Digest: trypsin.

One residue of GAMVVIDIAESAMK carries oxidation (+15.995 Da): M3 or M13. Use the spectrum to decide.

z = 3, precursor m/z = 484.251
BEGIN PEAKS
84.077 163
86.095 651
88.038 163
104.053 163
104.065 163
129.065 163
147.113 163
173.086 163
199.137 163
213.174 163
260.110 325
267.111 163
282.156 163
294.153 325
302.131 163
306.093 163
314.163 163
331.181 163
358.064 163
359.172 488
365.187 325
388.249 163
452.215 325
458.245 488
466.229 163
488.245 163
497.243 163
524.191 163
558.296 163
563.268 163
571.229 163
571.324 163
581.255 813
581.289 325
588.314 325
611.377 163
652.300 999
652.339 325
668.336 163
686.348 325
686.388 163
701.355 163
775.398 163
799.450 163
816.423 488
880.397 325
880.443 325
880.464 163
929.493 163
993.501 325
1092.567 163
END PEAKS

When tested against b4 at 359.172, y5 at 581.255 and y6 at 652.300, the placement at M13 holds and the placement at M3 does not. The modified residue is M13: GAMVVIDIAESAM[+15.9949]K.

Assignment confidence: almost certain, 99%
Annotation: 86.095 imm L/I; 104.053 imm M; 129.065 b2; 147.113 y1; 260.110 b3; 294.153 y2; 331.181 a4; 359.172 b4; 365.187 y3; 452.215 y4; 458.245 b5; 488.245 y9-H2O^2; 497.243 y9^2; 571.324 b6; 581.255 y5; 652.300 y6; 668.336 b7-H2O; 686.348 b7; 799.450 b8; 880.397 y8; 929.493 y9-CH4SO; 993.501 y9; 1092.567 y10